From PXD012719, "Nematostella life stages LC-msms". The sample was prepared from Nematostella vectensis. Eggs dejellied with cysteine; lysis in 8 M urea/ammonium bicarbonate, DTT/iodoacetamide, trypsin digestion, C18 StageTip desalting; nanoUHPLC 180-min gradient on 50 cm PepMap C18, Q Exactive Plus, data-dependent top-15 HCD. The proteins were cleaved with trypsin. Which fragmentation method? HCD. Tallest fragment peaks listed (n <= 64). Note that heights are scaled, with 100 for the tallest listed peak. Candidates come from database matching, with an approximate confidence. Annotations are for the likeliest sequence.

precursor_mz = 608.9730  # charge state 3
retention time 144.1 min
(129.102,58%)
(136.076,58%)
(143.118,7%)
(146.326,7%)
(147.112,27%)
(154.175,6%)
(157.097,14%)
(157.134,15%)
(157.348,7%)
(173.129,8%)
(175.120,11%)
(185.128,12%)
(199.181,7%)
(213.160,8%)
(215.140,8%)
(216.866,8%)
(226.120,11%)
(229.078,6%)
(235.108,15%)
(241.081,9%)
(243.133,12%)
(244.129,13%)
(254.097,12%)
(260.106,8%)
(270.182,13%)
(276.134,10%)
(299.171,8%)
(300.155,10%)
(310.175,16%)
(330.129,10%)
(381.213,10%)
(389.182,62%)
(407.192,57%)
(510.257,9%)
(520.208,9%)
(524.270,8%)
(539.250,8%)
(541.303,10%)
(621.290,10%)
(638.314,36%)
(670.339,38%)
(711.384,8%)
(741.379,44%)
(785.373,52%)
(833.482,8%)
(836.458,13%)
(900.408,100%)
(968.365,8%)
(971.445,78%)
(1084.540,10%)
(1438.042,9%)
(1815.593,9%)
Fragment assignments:
147.112: y1 +K
310.175: y2 +Y
381.213: y3 +A
510.257: y4 +E
638.314: y5 +Q
900.408: y7 +DF
971.445: y8 +A
299.171: b3 +QGL
670.339: b6 +LEE
741.379: b7 +A
129.102: y1-H2O
621.290: y5-NH3
524.270: b5-NH3
836.458: b8-H2O
157.134: AL-CO internal
185.128: AL internal
215.140: LE-CO internal
235.108: AY internal
243.133: LE internal
276.134: FQ internal
300.155: LAD internal
330.129: EEA internal
136.076: immonium Y
Best hit: QGLLEEALADFQEAYK
Reliability: confident, 99%
Modified residues: none
Formula: C82H125N19O28
Precursor mass error: +1.7 ppm
Explained intensity: 60%
Bonds covered: 10 of 15
Order taken from the database: Q1-L3, L4-E6, D10-F11